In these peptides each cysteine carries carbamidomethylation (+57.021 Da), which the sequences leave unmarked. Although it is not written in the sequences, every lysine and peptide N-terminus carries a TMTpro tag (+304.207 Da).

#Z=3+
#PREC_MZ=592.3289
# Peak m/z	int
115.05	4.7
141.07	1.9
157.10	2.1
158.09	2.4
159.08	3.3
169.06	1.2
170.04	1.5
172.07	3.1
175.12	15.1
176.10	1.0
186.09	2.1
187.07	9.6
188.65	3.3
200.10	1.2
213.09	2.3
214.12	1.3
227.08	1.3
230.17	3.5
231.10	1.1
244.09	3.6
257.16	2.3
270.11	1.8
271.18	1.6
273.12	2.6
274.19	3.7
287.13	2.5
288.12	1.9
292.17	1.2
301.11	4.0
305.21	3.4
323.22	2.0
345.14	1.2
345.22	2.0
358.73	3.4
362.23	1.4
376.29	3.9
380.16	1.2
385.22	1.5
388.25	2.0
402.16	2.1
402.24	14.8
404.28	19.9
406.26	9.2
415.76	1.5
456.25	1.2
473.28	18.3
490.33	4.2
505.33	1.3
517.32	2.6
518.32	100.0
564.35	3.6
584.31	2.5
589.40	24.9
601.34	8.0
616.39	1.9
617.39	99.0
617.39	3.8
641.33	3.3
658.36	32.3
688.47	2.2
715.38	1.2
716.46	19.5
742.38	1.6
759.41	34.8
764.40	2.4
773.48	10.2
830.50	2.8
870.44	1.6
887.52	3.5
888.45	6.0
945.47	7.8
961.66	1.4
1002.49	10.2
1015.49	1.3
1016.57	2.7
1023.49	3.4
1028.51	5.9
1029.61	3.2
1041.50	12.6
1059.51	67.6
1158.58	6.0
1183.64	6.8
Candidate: VNVVGGGETGQAGAVR, 0.99
Chemical formula: C68[13C]7H128N22[15N]2O25 | Theoretical neutral mass: 1773.9658 Da | Precursor error: -0.5 ppm | Bonds covered: 15 of 15 | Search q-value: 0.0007 | Observed mass: 1773.965 Da | Residues whose order the peaks leave open: none
Interpreted peaks: 175.12 -> y1+, 274.19 -> y2+, 345.22 -> y3+, 402.24 -> y4+, 473.28 -> y5+, 601.34 -> y6+, 658.36 -> y7+, 759.41 -> y8+, 888.45 -> y9+, 945.47 -> y10+, 1002.49 -> y11+, 1059.51 -> y12+, 1158.58 -> y13+, 404.28 -> b1+, 518.32 -> b2+, 617.39 -> b3+, 716.46 -> b4+, 773.48 -> b5+, 830.50 -> b6+, 887.52 -> b7+, 1016.57 -> b8+, 158.09 -> y1-NH3+, 257.16 -> y2-NH3+, 385.22 -> y4-NH3+, 456.25 -> y5-NH3+, 584.31 -> y6-NH3+, 641.33 -> y7-NH3+, 742.38 -> y8-NH3+, 870.44 -> y9-H2O+, 1041.50 -> y12-H2O+, 376.29 -> a1+, 490.33 -> a2+, 589.40 -> a3+, 688.47 -> a4+, 115.05 -> int. GG, 141.07 -> int. TG-H2O, 157.10 -> int. VG, 159.08 -> int. TG, 169.06 -> int. GE-H2O, 172.07 -> int. GGG, 186.09 -> int. GQ, 187.07 -> int. GE, 200.10 -> int. QA, 213.09 -> int. ET-H2O, 214.12 -> int. NV, 231.10 -> int. ET, 244.09 -> int. GGE, 270.11 -> int. GET-H2O, 287.13 -> int. TGQ, 288.12 -> int. GET, 301.11 -> int. GGGE, 345.14 -> int. GGET, 305.21 -> intact tag

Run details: Digest: trypsin. Tandem mass spectra were obtained on Orbitrap Exploris 480. Processing: isotope clusters collapsed and converted to charge 1; other peaks left as measured.